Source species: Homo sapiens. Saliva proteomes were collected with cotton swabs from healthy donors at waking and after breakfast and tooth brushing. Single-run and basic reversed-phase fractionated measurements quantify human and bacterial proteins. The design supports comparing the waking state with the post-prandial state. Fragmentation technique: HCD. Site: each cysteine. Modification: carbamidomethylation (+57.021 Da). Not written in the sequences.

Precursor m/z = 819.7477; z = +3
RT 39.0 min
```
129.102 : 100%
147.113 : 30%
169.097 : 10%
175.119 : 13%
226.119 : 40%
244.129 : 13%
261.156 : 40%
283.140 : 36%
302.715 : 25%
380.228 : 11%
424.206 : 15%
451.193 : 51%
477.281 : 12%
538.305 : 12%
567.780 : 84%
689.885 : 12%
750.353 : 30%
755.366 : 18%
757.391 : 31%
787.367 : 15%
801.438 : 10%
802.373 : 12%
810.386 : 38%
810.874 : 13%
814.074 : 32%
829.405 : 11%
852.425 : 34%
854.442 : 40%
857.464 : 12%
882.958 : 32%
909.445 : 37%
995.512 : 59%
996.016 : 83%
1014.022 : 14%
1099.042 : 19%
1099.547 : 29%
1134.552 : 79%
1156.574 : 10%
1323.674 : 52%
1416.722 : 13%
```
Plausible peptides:
1. [-17.0265]-QGGNKPQGPPPPGKPQGPPPQGDNK	almost certain, 99%
Mods: cyclisation to pyroglutamate on the N-terminus
Chemical formula: C107H165N33O34
Error: +0.7 ppm
Matched intensity: 83%
Bonds covered: 13 of 24
Protein: Basic salivary proline-rich protein 2 (PRB2, P02812)
Organism: Homo sapiens
Neutral mass: 2456.221 Da
Assignments:
```
129.102 : 100% y1-H2O+
147.113 : 30% y1+
169.097 : 10% unknown
175.119 : 13% unknown
226.119 : 40% internal-PQ
244.129 : 13% y2-NH3+
261.156 : 40% y2+
283.140 : 36% b6++
302.715 : 25% unknown
380.228 : 11% internal-PPGK
424.206 : 15% b9++
451.193 : 51% b5-NH3+
477.281 : 12% internal-PPPGK
538.305 : 12% unknown
567.780 : 84% y11++
689.885 : 12% unknown
750.353 : 30% b8+
755.366 : 18% y7+
757.391 : 31% y15++
787.367 : 15% unknown
801.438 : 10% unknown
802.373 : 12% unknown
810.386 : 38% unknown
810.874 : 13% unknown
814.074 : 32% precursor-NH3+++
829.405 : 11% unknown
852.425 : 34% y8+
854.442 : 40% y17++
857.464 : 12% unknown
882.958 : 32% y18++
909.445 : 37% y9+
995.512 : 59% y20++
996.016 : 83% y20++ iso1
1014.022 : 14% unknown
1099.042 : 19% b23++
1099.547 : 29% b23++ iso1
1134.552 : 79% y11+
1156.574 : 10% unknown
1323.674 : 52% b14+
1416.722 : 13% y14+
```